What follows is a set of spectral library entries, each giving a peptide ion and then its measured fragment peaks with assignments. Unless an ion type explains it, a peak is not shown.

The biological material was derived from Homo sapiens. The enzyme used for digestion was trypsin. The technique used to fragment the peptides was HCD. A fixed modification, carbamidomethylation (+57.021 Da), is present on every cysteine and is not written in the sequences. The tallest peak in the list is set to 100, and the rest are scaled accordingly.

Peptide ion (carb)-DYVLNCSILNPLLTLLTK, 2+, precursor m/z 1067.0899
129.102[8%] = y1-18
130.087[6%] = y1-17
136.076[41%] = imm(Y)
147.113[14%] = y1
201.123[4%] = int. SI
213.160[4%] = int. VL
215.139[4%] = int. LT
228.134[5%] = int. LN
248.160[18%] = y2
263.139[4%] = int. YV
275.080[6%] = int. NC
294.108[4%] = a2
322.103[84%] = b2
327.203[4%] = int. VLN
361.245[15%] = y3
388.163[5%] = int. LNC
393.177[15%] = a3
403.161[7%] = b3-18
421.172[100%] = b3
474.329[10%] = y4
534.256[33%] = b4
575.378[20%] = y5
648.300[8%] = b5
688.462[6%] = y6
808.328[21%] = b6
898.597[34%] = y8
990.430[6%] = b8-18
1012.643[30%] = y9
1125.727[32%] = y10
1238.820[8%] = y11
1325.846[16%] = y12
1485.875[12%] = y13
1599.914[14%] = y14
1713.013[5%] = y15
Certainty: 90%

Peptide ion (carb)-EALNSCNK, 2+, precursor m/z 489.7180
102.055[39%] = imm(E)
129.102[14%] = y1-18
130.086[4%] = y1-17
133.043[3%] = imm(C(cam))
145.060[37%] = a1
147.113[8%] = y1
157.133[7%] = int. AL-28
173.055[100%] = b1
185.129[4%] = int. AL
200.139[3%] = int. LN-28
202.082[3%] = int. NS
216.098[2%] = a2
228.134[5%] = int. LN
244.092[66%] = b2
244.130[3%] = y2-17
248.069[3%] = int. SC
261.155[12%] = y2
299.170[4%] = int. ALN
329.182[3%] = a3
344.101[1%] = int. NSC-18
357.177[5%] = b3
359.662[5%] = y6-17(2+)
362.112[4%] = int. NSC
368.177[3%] = y6(2+)
404.159[4%] = y3-17
421.185[12%] = y3
508.217[32%] = y4
604.245[5%] = y5-18
605.233[23%] = y5-17
622.259[66%] = y5
718.311[6%] = y6-17
735.342[31%] = y6
789.351[6%] = y7-17
806.378[50%] = y7
Certainty: 99%

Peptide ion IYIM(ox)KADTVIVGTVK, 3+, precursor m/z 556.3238
129.104[23%] = y1-18
130.088[8%] = y1-17
136.077[78%] = imm(Y)
147.114[14%] = y1
185.167[8%] = int. VI-28
213.162[6%] = int. VI
246.183[14%] = y2
249.162[100%] = a2
261.130[12%] = int. IM(ox)
276.141[15%] = int. M(ox)K
277.158[41%] = b2
347.231[7%] = y3
386.243[10%] = y4-18
389.225[6%] = int. IM(ox)K
404.254[40%] = y4
424.194[11%] = int. YIM(ox)
460.264[7%] = int. IM(ox)KA
485.313[5%] = y5-18
503.325[55%] = y5
565.850[15%] = y11(2+)
607.363[8%] = y12-64(2+)
616.409[66%] = y6
639.368[33%] = y12(2+)
663.909[20%] = y13-64(2+)
686.899[6%] = y13-18(2+)
687.404[7%] = y13-18(2+) M+1
695.909[54%] = y13(2+)
715.478[16%] = y7
745.442[23%] = y14-64(2+)
768.936[5%] = y14-17(2+)
777.442[30%] = y14(2+)
816.528[16%] = y8
851.445[5%] = b7
888.492[6%] = b8-64
931.555[26%] = y9
934.484[7%] = b8-18
952.489[12%] = b8
1002.595[32%] = y10
1051.560[10%] = b9
1130.687[25%] = y11
Certainty: 99%

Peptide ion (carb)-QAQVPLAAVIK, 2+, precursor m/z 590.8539
101.071[14%] = imm(Q)
129.102[22%] = y1-18
130.086[6%] = y1-17
144.076[21%] = a1
147.113[12%] = y1
172.071[67%] = b1
183.149[5%] = int. PL-28
200.103[9%] = int. AQ
200.139[5%] = int. QV-28
211.143[5%] = int. PL
226.082[15%] = b2-17
228.133[5%] = int. QV
243.108[36%] = b2
260.196[6%] = y2
282.181[5%] = int. PLA
299.171[6%] = int. AQV
353.218[15%] = int. PLAA
354.140[31%] = b3-17
356.240[8%] = y7(2+)
359.265[5%] = y3
371.167[19%] = b3
430.301[4%] = y4
452.285[21%] = int. PLAAV
470.235[8%] = b4
501.339[5%] = y5
565.371[8%] = int. PLAAVI
711.474[100%] = y7
810.542[24%] = y8
921.571[4%] = y9-17
938.603[8%] = y9
1009.638[27%] = y10
Certainty: 99%